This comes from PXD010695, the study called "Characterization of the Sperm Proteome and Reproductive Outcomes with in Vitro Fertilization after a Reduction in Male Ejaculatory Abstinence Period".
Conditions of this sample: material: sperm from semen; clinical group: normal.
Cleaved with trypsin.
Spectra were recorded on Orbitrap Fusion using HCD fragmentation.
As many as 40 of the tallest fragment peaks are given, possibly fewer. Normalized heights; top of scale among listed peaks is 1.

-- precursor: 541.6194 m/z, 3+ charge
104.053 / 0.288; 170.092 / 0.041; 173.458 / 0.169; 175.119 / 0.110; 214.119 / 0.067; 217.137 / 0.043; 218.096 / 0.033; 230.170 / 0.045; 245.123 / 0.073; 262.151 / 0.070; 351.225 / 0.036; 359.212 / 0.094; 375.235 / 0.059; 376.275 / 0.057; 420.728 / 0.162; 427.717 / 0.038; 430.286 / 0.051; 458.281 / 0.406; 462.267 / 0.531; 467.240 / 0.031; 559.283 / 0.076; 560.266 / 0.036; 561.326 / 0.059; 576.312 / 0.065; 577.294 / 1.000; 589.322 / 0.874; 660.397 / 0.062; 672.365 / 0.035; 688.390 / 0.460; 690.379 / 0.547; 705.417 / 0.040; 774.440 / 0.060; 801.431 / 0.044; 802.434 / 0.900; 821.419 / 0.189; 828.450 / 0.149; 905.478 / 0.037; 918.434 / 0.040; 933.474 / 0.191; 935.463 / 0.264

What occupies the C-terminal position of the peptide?
The residue is arginine (R).

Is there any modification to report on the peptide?
Yes, the peptide carries a TMT 6/10/11-plex tag on the N-terminus and deamidation on N8.

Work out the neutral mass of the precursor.
Neutral mass = 3 × (m/z − 1.00728) = 1621.836 Da.

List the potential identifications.
- (+229.16)-EVMVNMLN(+0.98)SLSR [0.99]

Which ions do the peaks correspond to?
577.294 y5
802.434 b5
589.322 b3
690.379 y6
462.267 y4
688.390 b4
458.281 b2
104.053 imm(M)
935.463 y8
933.474 b6
821.419 y7
175.119 y1
359.212 b1
559.283 y5-18
245.123 y2-17
262.151 y2
214.119 int. VN
660.397 a4
774.440 a5
375.235 y3
561.326 a3
430.286 a2
230.170 tag ion
918.434 y8-17
905.478 a6
560.266 y5-17
672.365 y6-18

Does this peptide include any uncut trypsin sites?
None present.

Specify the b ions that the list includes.
b1, b2, b3, b4, b5 and b6.

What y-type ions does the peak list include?
y1, y2, y3, y4, y5, y6, y7 and y8.